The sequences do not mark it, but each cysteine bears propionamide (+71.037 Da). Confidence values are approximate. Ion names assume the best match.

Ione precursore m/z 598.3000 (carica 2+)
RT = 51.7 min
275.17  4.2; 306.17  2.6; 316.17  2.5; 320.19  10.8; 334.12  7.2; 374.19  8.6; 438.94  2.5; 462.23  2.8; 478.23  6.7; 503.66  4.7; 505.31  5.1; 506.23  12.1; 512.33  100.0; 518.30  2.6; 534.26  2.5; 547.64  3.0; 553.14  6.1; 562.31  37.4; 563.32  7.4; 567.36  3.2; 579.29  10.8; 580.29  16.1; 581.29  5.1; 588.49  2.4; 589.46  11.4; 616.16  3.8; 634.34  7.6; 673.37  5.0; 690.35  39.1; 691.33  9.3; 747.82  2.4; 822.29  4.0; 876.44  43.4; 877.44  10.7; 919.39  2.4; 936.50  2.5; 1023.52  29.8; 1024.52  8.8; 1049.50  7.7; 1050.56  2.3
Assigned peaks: 374.19 is y3 +NIK; 505.31 is y4 +M; 562.31 is y5 +G; 690.35 is y6 +Q; 876.44 is y7 +W; 438.94 is y7(2+); 1023.52 is y8 +F; 512.33 is y8(2+); 320.19 is b3 +TAF; 506.23 is b4 +W; 634.34 is b5 +Q; 822.29 is b7 +GM; 936.50 is b8 +N; 1049.50 is b9 +I; 919.39 is b8-NH3; 478.23 is a4; 589.46 is precursor-H2O(2+); 563.32 is y5+i; 877.44 is y7+i; 1024.52 is y8+i; 1050.56 is b9+i
Interpretation: TAFWQGMNIK (99%)
PTMs: none; Calculated monoisotopic mass: 1194.5856 Da

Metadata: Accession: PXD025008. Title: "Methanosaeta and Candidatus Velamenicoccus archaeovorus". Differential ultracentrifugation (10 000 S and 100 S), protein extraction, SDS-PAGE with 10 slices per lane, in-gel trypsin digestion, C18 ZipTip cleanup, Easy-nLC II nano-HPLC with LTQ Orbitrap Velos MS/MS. Sample details: run type: fraction series; organism: Methanosaeta and Candidatus Velamenicoccus archaeovorus (enrichment culture); material: cells; medium: methanogenic medium with limonene as carbon source; extract: 10 000 S pellet (10kS cells); fraction: gel slice 04. Peptides were produced with trypsin as the protease. Acquisition: CID on LTQ Orbitrap Velos. Fragments were measured at unit resolution, so match them within 0.5 m/z.